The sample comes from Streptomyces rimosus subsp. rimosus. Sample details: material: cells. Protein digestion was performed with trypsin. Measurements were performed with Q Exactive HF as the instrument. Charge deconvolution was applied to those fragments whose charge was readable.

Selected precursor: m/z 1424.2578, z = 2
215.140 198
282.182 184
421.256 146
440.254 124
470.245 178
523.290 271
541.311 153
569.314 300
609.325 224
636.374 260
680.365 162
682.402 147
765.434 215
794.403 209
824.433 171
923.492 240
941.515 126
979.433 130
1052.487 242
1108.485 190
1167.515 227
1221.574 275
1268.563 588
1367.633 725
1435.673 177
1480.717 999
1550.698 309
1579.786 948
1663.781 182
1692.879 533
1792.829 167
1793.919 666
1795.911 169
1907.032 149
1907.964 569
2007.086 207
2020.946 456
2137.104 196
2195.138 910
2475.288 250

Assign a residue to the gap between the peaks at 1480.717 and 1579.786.
That is a gap of 99.069, so it matches valine (V) (residue mass 99.068).

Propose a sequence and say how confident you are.
TIGTPAIGMVLTLVIVTDEENAYDALK
How sure: 99%
Alternatives: n/a

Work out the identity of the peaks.
1480.717 (y13), 1579.786 (y14), 1367.633 (y12), 1793.919 (y16), 1268.563 (y11), 1692.879 (y15), 569.314 (internal-PAIGMV), 523.290 (b6-H2O), 636.374 (b7-H2O), 2475.288 (y23), 1052.487 (y9), 923.492 (b10-H2O), 1167.515 (y10), 609.325 (y5), 794.403 (y7), 215.140 (b2), 2137.104 (y19), 282.182 (internal-PAI), 470.245 (internal-PAIGM), 824.433 (b9-H2O), 680.365 (y6), 941.515 (b10)

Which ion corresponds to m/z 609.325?
Ion: y5. m/z: 609.325. Corresponds to the last 5 residues (YDALK), charge 1+.

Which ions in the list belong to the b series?
b2 and b10.